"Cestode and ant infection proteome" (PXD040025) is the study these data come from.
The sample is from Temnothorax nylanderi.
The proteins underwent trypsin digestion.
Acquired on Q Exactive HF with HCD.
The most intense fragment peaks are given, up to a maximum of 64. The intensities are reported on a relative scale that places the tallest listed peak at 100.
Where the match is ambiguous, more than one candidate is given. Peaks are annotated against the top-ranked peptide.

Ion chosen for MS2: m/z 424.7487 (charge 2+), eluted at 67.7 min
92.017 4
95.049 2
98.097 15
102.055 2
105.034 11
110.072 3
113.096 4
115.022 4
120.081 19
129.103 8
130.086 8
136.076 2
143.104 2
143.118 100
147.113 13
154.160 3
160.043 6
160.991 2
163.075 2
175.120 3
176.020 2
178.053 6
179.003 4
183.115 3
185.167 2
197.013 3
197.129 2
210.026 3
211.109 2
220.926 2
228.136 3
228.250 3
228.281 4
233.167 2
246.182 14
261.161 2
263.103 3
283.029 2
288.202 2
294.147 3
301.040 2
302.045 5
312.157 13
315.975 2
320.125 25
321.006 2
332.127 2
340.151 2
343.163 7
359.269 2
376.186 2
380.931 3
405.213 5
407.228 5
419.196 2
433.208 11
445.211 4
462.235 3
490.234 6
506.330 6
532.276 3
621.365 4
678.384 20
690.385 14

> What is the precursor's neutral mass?
847.483 Da, where the mass equals 2 times (m/z − 1.00728).

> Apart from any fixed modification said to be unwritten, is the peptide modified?
Yes, report carbamidomethylation on the N-terminus.

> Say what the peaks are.
147.113: y1 +K; 246.182: y2 +V; 359.269: y3 +I; 506.330: y4 +F; 621.365: y5 +D; 678.384: y6 +G; 228.136: b2 +[Carbamidomethyl]-IG; 343.163: b3 +D; 490.234: b4 +F; 129.103: y1-H2O; 130.086: y1-NH3; 143.118: a1; 462.235: a4; 233.167: int. FI-CO; 261.161: int. FI; 263.103: int. DF; 320.125: int. GDF; 376.186: int. DFI; 433.208: int. GDFI; 120.081: imm(F)

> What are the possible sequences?
[Carbamidomethyl]-IGDFIVK
Match confidence: 90%

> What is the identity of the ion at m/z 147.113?
Peak at m/z 147.113, assigned y1: the last residue (K), charge 1+.